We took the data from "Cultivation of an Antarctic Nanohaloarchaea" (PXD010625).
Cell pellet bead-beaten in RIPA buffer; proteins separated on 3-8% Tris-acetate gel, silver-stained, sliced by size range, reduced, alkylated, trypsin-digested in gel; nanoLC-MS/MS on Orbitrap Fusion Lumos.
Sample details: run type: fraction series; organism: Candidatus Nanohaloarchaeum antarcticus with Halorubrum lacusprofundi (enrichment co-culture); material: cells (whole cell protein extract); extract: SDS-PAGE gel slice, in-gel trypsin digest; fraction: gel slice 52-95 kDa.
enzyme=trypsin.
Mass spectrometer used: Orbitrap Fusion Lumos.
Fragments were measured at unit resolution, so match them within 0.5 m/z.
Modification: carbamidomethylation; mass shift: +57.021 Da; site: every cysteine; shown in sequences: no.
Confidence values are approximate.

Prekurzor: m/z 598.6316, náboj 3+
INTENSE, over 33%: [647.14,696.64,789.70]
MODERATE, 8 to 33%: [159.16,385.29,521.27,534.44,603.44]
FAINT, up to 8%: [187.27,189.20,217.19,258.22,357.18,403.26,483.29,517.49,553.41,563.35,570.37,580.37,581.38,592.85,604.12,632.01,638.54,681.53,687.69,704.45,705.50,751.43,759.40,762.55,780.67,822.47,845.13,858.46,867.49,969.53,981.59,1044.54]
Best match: DTWVSGDRDIDLFVR - 0.99
Mods: none | Elemental formula: C79H120N22O26 | Calculated mass: 1792.8744 Da | Bond coverage: 6 of 14 | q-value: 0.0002 | Measured neutral mass: 1792.873 Da
Assignments: 647.14 -> y11^2+, 696.64 -> y12^2+, 789.70 -> y13^2+, 603.44 -> y10^2+, 534.44 -> y4, 159.16 -> immonium W, 385.29 -> b3-H2O, 403.26 -> b3, 762.55 -> y6, 189.20 -> a2, 217.19 -> b2, 592.85 -> prec-H2O^3+